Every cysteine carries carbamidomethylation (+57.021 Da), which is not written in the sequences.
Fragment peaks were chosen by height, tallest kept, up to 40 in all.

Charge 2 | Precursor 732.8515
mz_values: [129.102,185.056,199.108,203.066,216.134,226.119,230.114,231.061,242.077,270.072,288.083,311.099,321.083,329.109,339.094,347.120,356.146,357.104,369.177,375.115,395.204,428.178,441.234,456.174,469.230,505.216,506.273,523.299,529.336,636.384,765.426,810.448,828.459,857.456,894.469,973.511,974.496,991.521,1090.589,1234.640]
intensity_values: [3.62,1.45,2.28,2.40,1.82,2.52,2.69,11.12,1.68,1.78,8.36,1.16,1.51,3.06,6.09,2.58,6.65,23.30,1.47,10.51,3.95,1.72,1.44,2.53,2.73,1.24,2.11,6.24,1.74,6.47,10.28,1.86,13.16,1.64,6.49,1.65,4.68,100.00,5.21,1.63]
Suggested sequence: DDGSVPEEIKGRY
Match confidence: 0.99
Mods: none
Elemental formula: C62H97N17O24
Error: -0.5 ppm
Matched intensity: 81%
Protein: Probable sodium/potassium-transporting ATPase subunit beta-3 (nkb-3, Q9XUY5)
Protein's organism: Caenorhabditis elegans
Residues the ladder does not order: G11-Y13
Fragment ions:
mz,ion
203.066,a2+
231.061,b2+
270.072,b3-H2O+
288.083,b3+
347.120,a4+
356.146,internal PEE
357.104,b4-H2O+
375.115,b4+
395.204,y3+
456.174,b5-H2O+
469.230,internal PEEI
506.273,y4-NH3+
523.299,y4+
636.384,y5+
765.426,y6+
894.469,y7+
973.511,y8-H2O+
974.496,y8-NH3+
991.521,y8+
1090.589,y9+
1234.640,y11+

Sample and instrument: Taxon: Caenorhabditis elegans. Sample details: strain: syp-4::ha(ie29); gfp::cosa-1(meIs8); genotype: HA-tagged SYP-4, GFP-tagged COSA-1; material: meiotic nuclei from germline; time: young adult (48 hours after L1); medium: peptone-enriched nematode growth medium with E. coli OP50; treatment: bait: anti-HA antibody (SYP-4::HA); extract: anti-HA immunoprecipitation, in-gel digestion. Digestion enzyme: chymotrypsin.